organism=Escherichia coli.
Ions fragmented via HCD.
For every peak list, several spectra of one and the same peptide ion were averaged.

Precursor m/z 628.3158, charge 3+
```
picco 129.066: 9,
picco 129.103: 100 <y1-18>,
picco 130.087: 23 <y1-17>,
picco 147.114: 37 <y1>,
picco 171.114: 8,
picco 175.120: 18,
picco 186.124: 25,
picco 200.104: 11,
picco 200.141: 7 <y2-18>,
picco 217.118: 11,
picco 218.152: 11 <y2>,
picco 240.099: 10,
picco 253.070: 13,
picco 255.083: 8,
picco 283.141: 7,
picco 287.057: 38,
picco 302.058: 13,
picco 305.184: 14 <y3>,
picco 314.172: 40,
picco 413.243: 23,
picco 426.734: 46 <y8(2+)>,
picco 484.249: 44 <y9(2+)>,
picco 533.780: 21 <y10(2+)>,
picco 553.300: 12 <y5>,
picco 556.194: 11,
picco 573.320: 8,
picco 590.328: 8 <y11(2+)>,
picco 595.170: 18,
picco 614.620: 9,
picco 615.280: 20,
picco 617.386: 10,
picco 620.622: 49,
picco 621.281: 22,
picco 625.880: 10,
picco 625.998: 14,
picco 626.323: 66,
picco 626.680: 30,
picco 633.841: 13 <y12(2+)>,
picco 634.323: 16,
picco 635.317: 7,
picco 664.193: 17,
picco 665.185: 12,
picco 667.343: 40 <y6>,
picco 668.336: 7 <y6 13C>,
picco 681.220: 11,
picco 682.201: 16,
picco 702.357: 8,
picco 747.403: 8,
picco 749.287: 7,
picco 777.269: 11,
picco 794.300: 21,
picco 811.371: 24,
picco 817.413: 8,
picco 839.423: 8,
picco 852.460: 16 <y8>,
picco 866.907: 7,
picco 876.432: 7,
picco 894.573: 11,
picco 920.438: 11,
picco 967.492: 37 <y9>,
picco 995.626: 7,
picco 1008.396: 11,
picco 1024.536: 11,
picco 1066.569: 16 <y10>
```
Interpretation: EKQQCSLVDGKNTFSAK
Confidence in the match: 99%
Alternative assignments: nothing close
PTMs: none
Theoretical neutral mass: 1881.9255 Da
Share of listed intensity explained: 38%
Bond coverage: 10 of 16
Source protein: Glucose-1-phosphatase (agp, P19926)
Position in protein: 198-214
Residues whose order the peaks leave open: E1-C5, G10-K11, T13-F14